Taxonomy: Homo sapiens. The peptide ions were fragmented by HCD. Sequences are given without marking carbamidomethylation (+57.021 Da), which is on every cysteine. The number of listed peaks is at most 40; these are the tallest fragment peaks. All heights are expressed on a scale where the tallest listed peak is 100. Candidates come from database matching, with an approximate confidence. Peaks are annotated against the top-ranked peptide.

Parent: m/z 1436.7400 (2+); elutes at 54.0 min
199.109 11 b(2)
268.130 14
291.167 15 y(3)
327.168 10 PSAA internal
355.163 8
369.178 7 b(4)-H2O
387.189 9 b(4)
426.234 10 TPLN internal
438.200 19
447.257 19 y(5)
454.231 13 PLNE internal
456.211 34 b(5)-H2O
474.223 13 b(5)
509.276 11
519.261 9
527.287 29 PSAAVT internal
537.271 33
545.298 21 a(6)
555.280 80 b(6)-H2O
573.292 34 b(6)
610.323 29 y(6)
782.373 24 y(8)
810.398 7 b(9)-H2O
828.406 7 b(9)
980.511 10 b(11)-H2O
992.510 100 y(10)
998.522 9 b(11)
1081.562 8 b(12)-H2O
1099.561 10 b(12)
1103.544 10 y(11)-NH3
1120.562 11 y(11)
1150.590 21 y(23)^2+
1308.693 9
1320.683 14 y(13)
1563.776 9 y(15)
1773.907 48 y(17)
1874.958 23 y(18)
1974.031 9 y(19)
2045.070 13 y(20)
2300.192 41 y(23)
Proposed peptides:
1) TPTSSVPSAAVTPLNESLQPLGDYGVGSK	99%
PTMs: none
Molecular formula: C125H202N32O45
Bonds covered: 16 of 28
Protein match: C-Jun-amino-terminal kinase-interacting protein 3 (MAPK8IP3, Q9UPT6)
Protein's organism: Homo sapiens
Precursor neutral mass: 2871.465 Da